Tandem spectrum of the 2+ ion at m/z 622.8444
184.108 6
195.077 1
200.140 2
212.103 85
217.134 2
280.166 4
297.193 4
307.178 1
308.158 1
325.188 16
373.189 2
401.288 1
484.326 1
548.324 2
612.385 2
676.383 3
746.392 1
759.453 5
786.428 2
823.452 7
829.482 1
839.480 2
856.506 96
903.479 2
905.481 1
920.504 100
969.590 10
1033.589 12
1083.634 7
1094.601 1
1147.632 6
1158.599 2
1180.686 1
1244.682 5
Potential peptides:
  PNIPFQM(+15.99)LLR [confident, 99%]
Mods: oxidation on M7; Calculated monoisotopic mass: 1243.6747 Da; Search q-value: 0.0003; Termini: one end was not made by the enzyme; Order not fixed by the main ion series: L8-R10
Identified fragments:
184.108 6 a2
195.077 1 b2-NH3
200.140 2 unassigned
212.103 85 b2
217.134 2 unassigned
280.166 4 unassigned
297.193 4 a3
307.178 1 b3-H2O
308.158 1 b3-NH3
325.188 16 b3
373.189 2 int PFQ
401.288 1 y3
484.326 1 y4-CH4SO
548.324 2 y4
612.385 2 y5-CH4SO
676.383 3 y5
746.392 1 int PFQM(+15.99)LL
759.453 5 y6-CH4SO
786.428 2 unassigned
823.452 7 y6
829.482 1 unassigned
839.480 2 unassigned
856.506 96 y7-CH4SO
903.479 2 y7-NH3
905.481 1 unassigned
920.504 100 y7
969.590 10 y8-CH4SO
1033.589 12 y8
1083.634 7 y9-CH4SO
1094.601 1 unassigned
1147.632 6 y9
1158.599 2 unassigned
1180.686 1 unassigned
1244.682 5 p

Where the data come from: Taxonomy: Saccharomyces cerevisiae. Sample conditions: material: affinity pull-down eluate. Cleavage enzyme: trypsin. The mass spectrometer was Orbitrap Fusion Lumos. Multiply charged fragments may be listed at their singly charged m/z, since the data were charge-deconvoluted.